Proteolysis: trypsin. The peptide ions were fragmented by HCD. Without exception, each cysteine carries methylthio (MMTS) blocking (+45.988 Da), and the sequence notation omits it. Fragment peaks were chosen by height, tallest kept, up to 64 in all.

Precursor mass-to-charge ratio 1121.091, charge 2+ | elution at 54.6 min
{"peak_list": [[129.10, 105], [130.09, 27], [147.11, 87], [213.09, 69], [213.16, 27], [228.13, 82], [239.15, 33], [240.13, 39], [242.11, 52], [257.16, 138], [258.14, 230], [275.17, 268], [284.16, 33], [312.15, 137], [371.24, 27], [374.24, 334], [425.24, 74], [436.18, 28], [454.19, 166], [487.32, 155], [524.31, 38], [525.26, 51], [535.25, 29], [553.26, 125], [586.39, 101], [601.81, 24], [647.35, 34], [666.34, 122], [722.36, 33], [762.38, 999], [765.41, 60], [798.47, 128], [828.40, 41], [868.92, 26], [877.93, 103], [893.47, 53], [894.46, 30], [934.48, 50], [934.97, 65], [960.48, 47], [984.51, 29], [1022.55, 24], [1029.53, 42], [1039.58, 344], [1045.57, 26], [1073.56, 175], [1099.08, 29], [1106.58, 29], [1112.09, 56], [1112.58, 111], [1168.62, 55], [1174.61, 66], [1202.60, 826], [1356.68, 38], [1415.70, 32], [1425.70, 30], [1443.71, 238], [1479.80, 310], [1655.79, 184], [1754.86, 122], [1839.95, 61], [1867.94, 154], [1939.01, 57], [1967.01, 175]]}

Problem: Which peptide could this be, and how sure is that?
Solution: TIREFDPTLEPGSPDVIVQK
ID confidence: high, 99%
Competing matches: none close

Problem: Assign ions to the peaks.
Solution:
mz,ion
129.10,y1-H2O
130.09,y1-NH3
147.11,y1
213.09,internal DP
213.16,internal VI
228.13,internal VQ
242.11,internal PGS
257.16,y2-H2O
258.14,y2-NH3
275.17,y2
312.15,internal PDV
371.24,b3
374.24,y3
425.24,internal PDVI
454.19,internal PGSPD
487.32,y4
524.31,internal PDVIV
553.26,internal PGSPDV
586.39,y5
601.81,b10²⁺
647.35,b5
722.36,b13²⁺
762.38,b6
798.47,y7
828.40,b15²⁺
868.92,b16-H2O²⁺
877.93,b16²⁺
934.48,b17²⁺
934.97,b17²⁺+i
960.48,b8
1022.55,y10-NH3
1039.58,y10
1045.57,a9
1073.56,b9
1112.09,precursor-H2O²⁺
1112.58,precursor-NH3²⁺
1168.62,y11
1174.61,a10
1202.60,b10
1356.68,b12
1425.70,b13-H2O
1443.71,b13
1479.80,y14
1655.79,b15
1754.86,b16
1839.95,a17
1867.94,b17
1939.01,a18
1967.01,b18

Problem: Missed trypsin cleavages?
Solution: The count is 1, after R3.

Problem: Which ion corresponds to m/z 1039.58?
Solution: Identity of m/z 1039.58: y10 - the last 10 residues (PGSPDVIVQK), charge 1+.